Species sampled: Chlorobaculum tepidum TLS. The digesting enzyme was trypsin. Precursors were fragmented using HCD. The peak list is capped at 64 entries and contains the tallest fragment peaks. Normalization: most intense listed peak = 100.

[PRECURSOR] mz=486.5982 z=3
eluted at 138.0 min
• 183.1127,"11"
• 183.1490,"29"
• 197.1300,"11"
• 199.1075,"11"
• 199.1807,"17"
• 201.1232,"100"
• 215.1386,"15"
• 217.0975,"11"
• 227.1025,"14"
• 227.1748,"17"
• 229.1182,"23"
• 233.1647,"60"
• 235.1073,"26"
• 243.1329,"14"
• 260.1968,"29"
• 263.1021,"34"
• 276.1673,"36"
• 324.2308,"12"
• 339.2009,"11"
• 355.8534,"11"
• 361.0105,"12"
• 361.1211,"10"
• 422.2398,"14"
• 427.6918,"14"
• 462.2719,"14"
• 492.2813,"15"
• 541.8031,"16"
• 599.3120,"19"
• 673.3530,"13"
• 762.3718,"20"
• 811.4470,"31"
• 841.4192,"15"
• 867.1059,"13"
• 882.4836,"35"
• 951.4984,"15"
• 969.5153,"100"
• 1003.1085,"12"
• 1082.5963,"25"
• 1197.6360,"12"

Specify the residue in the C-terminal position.
Lysine, i.e. K.

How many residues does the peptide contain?
Residues: 12.

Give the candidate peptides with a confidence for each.
LFDLSAYRPFTK (confident)

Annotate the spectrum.
y4 at 492.2813; y6 +YR at 811.4470; y7 +A at 882.4836; y8 +S at 969.5153; y9 +L at 1082.5963; y9++ at 541.8031; y10 +D at 1197.6360; y10++ at 599.3120; y8-H2O at 951.4984; a2 at 233.1647

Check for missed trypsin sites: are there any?
No missed cleavages.

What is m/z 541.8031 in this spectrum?
The annotation at m/z 541.8031 is y9++, which stands for the last 9 residues (LSAYRPFTK), charge 2+.

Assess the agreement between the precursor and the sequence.
The error is +0.9 ppm relative to the theoretical m/z of 486.5978.

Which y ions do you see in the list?
y4, y6, y7, y8, y9 and y10.